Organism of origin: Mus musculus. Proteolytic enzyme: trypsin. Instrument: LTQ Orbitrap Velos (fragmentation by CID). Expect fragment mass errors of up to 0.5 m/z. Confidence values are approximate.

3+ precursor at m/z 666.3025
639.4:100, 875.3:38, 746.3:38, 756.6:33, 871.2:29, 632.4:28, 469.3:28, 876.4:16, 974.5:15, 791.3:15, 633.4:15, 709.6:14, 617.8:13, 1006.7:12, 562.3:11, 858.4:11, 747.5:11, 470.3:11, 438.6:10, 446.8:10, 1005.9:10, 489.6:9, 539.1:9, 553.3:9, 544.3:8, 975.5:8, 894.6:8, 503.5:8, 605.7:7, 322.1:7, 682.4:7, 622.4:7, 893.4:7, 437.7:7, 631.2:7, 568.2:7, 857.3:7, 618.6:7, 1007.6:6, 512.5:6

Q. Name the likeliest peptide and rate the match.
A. QQC[Carbamidomethyl]YSKDIVENYFM[Oxidation]R [99%]

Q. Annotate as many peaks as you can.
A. 322.1: y2, 446.8: b7-H2O 2+, 469.3: y3, 470.3: y3 isotope, 503.5: b8-H2O 2+, 512.5: b8 2+, 544.3: y8 2+, 632.4: y4, 633.4: y4 isotope, 709.6: y11 2+, 746.3: y5, 747.5: y5 isotope, 791.3: y12 2+, 857.3: y6-H2O, 858.4: y6-NH3, 871.2: y13 2+, 875.3: y6, 876.4: y6 isotope, 893.4: b7-NH3, 974.5: y7, 975.5: y7 isotope

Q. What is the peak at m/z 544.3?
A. That's y8 2+ at m/z 544.3, in other words the last 8 residues (IVENYFMR), charge 2+.